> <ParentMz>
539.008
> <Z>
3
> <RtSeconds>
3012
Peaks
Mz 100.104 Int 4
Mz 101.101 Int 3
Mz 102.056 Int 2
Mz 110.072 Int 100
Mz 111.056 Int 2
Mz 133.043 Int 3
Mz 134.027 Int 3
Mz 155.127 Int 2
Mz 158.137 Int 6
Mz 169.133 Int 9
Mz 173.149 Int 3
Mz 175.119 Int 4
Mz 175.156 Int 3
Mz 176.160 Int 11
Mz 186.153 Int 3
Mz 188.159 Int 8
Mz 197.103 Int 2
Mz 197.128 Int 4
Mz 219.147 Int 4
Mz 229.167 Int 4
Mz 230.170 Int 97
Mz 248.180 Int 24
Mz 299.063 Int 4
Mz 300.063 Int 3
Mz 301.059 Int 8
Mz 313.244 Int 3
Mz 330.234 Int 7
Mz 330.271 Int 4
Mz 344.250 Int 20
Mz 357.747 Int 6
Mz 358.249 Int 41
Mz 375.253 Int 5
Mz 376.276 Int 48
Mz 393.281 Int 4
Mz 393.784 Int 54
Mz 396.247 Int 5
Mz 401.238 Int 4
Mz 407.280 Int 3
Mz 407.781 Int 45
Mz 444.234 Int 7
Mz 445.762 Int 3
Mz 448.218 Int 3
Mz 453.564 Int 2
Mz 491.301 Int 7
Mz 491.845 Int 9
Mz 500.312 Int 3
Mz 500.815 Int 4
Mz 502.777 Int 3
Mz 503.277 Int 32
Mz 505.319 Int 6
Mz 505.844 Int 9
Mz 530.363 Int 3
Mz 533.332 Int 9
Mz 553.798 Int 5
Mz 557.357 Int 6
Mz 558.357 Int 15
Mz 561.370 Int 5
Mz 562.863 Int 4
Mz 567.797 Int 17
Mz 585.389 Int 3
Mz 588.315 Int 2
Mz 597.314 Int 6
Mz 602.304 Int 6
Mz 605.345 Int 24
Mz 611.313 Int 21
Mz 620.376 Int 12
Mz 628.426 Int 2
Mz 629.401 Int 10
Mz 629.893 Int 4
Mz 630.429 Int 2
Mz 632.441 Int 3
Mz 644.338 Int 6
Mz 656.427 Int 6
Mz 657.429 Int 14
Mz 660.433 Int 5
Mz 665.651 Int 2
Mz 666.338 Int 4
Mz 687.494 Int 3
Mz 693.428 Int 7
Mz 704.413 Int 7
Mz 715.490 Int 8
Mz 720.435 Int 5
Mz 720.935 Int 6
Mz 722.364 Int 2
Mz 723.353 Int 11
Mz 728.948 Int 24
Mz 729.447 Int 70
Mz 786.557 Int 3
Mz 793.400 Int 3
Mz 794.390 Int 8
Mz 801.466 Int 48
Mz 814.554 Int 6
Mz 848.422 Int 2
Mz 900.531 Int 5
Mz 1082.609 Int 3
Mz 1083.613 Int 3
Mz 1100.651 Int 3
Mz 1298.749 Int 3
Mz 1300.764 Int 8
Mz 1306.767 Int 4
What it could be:
  [+229.1629]-QK[+229.1629]VPVNDK[+229.1629] 99%
PTMs: a TMT 6/10/11-plex tag on the N-terminus, a TMT 6/10/11-plex tag on K2 and a TMT 6/10/11-plex tag on K8
Calculated monoisotopic mass: 1614.0073 Da
Bonds covered: 7 of 7
Source protein: Haptoglobin (HP, Q2TBU0)
Organism: Bos taurus
Order taken from the database: none
Matched peaks:
m/z 230.170: cleaved tag
m/z 330.234: a1
m/z 358.249: b2++
m/z 376.276: y1
m/z 401.238: y5++
m/z 407.781: b3++
m/z 491.301: y2
m/z 505.844: b5++
m/z 533.332: prec-NH3+++
m/z 562.863: b6++
m/z 588.315: y3-NH3
m/z 605.345: y3
m/z 620.376: b7++
m/z 629.401: y7++
m/z 687.494: a2
m/z 704.413: y4
m/z 715.490: b2
m/z 786.557: a3
m/z 801.466: y5
m/z 814.554: b3
m/z 900.531: y6

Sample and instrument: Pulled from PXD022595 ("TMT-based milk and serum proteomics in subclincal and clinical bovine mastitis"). The sample under study is from Bos taurus. The sample: material: serum. Cleavage enzyme: trypsin. Mass spectrometer: Q Exactive.